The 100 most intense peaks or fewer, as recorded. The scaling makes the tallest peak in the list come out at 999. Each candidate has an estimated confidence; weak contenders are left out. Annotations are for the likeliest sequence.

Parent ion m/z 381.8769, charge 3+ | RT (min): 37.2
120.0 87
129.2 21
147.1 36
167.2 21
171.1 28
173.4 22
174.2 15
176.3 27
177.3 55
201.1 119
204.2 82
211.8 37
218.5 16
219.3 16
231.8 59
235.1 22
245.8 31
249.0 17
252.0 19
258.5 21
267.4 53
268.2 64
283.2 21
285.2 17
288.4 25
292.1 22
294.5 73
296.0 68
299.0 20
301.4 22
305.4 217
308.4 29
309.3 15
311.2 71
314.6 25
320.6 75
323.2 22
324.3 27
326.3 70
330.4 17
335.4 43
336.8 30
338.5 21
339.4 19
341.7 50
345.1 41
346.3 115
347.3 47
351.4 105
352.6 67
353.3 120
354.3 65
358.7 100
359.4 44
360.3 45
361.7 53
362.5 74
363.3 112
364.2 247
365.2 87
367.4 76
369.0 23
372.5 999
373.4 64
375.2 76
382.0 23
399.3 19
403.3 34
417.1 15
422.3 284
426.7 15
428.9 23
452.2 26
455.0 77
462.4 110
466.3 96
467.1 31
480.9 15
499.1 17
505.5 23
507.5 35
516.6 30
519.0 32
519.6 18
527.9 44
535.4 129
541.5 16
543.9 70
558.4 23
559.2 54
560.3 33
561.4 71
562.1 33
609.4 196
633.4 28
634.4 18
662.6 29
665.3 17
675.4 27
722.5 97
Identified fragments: 462.4 (y4), 609.4 (y5), 305.4 (y5 2+), 722.5 (y6), 422.3 (b4), 535.4 (b5), 466.3 (y8-H2O 2+)
Top candidate: HGVQIFDLSK (secure)
Theoretical neutral mass: 1142.6084 Da
Intensity explained: 18%
Bond coverage: 3 of 9
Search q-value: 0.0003
Observed mass: 1142.609 Da

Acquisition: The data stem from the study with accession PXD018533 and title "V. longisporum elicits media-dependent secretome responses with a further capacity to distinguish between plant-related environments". This sample is of Verticillium longisporum origin. The sample: strain: Vl43; material: culture supernatant (exoproteome); medium: simulated xylem medium; time: 4 days in test medium after 4 days pre-culture. The proteins had been digested by trypsin. Instrument: LTQ Orbitrap Velos; fragmentation: CID. Expect fragment mass errors of up to 0.5 m/z.